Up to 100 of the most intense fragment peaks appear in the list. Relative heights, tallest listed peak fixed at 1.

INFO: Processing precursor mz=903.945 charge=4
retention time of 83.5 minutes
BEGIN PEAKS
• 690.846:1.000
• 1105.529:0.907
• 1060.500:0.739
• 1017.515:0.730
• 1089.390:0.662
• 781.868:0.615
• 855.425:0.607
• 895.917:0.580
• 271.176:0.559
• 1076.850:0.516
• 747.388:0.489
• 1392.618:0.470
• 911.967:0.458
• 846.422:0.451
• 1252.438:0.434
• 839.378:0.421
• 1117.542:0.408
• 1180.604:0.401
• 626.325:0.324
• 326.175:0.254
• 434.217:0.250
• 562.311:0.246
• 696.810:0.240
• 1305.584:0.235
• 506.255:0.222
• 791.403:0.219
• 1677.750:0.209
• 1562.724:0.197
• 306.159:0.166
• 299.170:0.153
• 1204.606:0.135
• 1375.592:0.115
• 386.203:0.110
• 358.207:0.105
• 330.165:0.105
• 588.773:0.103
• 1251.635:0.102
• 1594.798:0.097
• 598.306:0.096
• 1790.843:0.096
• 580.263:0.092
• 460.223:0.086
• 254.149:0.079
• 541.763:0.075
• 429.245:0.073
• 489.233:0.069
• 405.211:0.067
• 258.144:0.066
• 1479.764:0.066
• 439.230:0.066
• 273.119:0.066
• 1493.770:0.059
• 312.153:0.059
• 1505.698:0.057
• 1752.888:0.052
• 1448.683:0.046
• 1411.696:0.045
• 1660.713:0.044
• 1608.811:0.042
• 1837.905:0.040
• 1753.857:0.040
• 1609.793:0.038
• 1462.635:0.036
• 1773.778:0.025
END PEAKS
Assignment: GAGLSATIARSEHEISEIIDGLSEQENNEKQMR [99%]
Mods: none; Monoisotopic mass: 3611.7486 Da; Cleavages seen: 17 of 32; Organism: Mus musculus; Neutral mass: 3611.751 Da; Order not shown by the fragments: G1-L4, A6-H13, S16-E17, Q25-E26, N27-E29, M32-R33
Interpreted peaks: y2 306.159 | y3 434.217 | y4 562.311 | y7++ 460.223 | y9++ 588.773 | y10 1305.584 | y11 1392.618 | y11++ 696.810 | y12 1505.698 | y13 1562.724 | y13++ 781.868 | y14 1677.750 | y14++ 839.378 | y15 1790.843 | y15++ 895.917 | y18++ 1060.500 | y29+++ 1105.529 | b4 299.170 | b5 386.203 | b13 1251.635 | b13++ 626.325 | b14++ 690.846 | b15 1493.770 | b15++ 747.388 | b17++ 855.425 | b18++ 911.967 | y9-NH3++ 580.263 | y11-NH3 1375.592 | y14-NH3 1660.713 | b6-H2O 439.230 | b17-H2O++ 846.422 | b20-NH3++ 1017.515 | a4 271.176 | a5 358.207 | EK internal 258.144 | EIS-H2O internal 312.153 | EIS internal 330.165

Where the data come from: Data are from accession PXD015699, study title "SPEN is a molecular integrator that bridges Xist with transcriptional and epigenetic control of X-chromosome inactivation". Sample: Mus musculus. Experimental condition: material: nuclear extract; extract: GFP-trap immunoprecipitate. The protease used was trypsin. Setup: Q Exactive HF-X, HCD.